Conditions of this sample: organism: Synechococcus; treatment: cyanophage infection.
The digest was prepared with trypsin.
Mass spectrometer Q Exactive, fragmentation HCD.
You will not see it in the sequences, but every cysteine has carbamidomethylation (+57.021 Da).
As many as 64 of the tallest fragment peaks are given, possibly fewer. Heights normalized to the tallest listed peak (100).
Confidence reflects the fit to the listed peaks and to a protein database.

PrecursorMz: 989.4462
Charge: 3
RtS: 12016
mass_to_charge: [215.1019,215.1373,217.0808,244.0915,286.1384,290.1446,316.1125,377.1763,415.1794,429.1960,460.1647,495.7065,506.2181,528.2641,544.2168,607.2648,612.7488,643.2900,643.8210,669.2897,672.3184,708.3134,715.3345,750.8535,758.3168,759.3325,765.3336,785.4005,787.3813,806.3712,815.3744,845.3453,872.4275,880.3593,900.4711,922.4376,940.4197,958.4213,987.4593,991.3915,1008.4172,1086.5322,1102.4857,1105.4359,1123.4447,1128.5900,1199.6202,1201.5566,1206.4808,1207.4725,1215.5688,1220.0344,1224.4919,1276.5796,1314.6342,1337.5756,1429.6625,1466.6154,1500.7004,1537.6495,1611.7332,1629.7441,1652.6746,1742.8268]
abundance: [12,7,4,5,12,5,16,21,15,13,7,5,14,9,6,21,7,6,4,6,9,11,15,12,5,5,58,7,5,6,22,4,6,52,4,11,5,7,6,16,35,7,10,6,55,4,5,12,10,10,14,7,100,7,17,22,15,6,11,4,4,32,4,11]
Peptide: VDAELDDSLKDIDAEITDQDGTTESDR
Conf.: 0.99
PTMs: none
Molecular formula: C119H192N32O56
Monoisotopic mass: 2965.3160 Da
Mass error: +0.3 ppm
Explained intensity: 90%
Bonds covered: 23 of 26
Observed mass: 2965.317 Da
Explained peaks: 1224.49 y11, 765.33 y7, 1123.44 y10, 880.36 y8, 1008.42 y9, 1629.74 b15, 815.37 b15++, 1337.58 y12, 607.26 y5, 377.18 y3, 1314.63 b12, 991.39 y9-NH3, 316.11 int(DAE), 415.18 b4, 715.33 b13++, 1429.66 b13, 506.22 y4, 429.20 int(DAEL), 215.10 b2, 750.85 b14++, 286.14 b3, 1201.56 b11, 708.31 y6, 1742.83 b16, 922.44 b17++, 1500.70 b14, 1207.47 y11-NH3, 1206.48 y11-H2O, 528.26 b5, 1220.03 y22++, 215.14 int(IT), 1276.58 y23++, 612.75 y11++, 1086.53 b10, 460.16 int(TDQD), 669.29 y12++, 806.37 b15-H2O++, 643.29 b6, 1466.62 y13, 1105.44 y10-H2O, 244.09 int(DQ), 758.32 b7, 290.14 y2, 495.71 y9-H2O++, 940.42 b9-H2O, 1537.65 y14, 845.35 b8, 1611.73 b15-H2O, 1652.67 y15, 217.08 int(TD)